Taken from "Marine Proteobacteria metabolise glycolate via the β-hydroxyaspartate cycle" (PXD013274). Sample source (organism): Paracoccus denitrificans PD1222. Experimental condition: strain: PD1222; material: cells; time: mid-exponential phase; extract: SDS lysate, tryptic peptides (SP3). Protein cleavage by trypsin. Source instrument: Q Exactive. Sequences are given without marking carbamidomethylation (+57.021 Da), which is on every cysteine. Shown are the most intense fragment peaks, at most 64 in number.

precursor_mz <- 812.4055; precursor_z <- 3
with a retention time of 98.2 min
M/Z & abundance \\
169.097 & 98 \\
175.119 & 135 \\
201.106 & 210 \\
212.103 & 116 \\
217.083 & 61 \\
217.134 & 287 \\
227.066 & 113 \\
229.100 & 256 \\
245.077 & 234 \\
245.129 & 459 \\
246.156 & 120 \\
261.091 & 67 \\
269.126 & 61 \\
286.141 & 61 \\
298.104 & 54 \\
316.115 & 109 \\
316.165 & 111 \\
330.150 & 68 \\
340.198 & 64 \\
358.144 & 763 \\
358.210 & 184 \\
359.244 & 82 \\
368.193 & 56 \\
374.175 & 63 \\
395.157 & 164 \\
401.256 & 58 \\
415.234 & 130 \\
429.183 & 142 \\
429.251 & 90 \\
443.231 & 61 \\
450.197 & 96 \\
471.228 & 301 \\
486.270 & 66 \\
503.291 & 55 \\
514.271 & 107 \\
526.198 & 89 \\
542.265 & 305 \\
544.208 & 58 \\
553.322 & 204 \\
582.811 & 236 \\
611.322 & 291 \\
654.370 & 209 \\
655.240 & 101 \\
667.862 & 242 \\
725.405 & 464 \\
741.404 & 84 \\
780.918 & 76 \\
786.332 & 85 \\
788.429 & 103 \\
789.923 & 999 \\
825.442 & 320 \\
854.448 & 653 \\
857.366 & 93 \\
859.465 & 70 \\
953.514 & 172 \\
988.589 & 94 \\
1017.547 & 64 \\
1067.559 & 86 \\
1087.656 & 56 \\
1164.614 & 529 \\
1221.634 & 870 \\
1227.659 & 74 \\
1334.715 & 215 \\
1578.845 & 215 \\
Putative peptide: EDAPMELAPFLGPNVEATGHLAR (prob. 0.99)
PTMs: none | Formula: C107H167N29O34S | Theoretical neutral mass: 2434.1951 Da | Explained intensity: 91% | Bonds covered: 18 of 22 | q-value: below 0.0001 | Protein: NAD-dependent epimerase/dehydratase (Pden_3553, A1B7X9) | Location: 73-95 | Observed mass: 2434.195 Da
Matched peaks: y1 at 175.12, y2 at 246.16, y3 at 359.24, y5 at 553.32, y6 at 654.37, y7 at 725.41, y8 at 854.45, y9 at 953.51, y10 at 1067.56, y11 at 1164.61, y11 2+ at 582.81, y12 at 1221.63, y12 2+ at 611.32, y13 at 1334.72, y13 2+ at 667.86, y14 2+ at 741.40, y15 at 1578.85, y15 2+ at 789.92, y16 2+ at 825.44, b2 at 245.08, b3 at 316.12, b5 at 544.21, b7 at 786.33, b8 at 857.37, y15-H2O 2+ at 780.92, b2-H2O at 227.07, b3-H2O at 298.10, b4-H2O at 395.16, b5-H2O at 526.20, b6-H2O at 655.24, a2 at 217.08, int. AP at 169.10, int. PM-CO at 201.11, int. PN at 212.10, int. PF-CO at 217.13, int. PM at 229.10, int. PF at 245.13, int. ME at 261.09, int. GPN at 269.13, int. APF at 316.17, int. PME at 358.14, int. PFL at 358.21, int. GPNV at 368.19, int. MEL at 374.18, int. PFLG at 415.23, int. APME at 429.18, int. LAPF at 429.25, int. PMEL at 471.23, int. PMELA at 542.27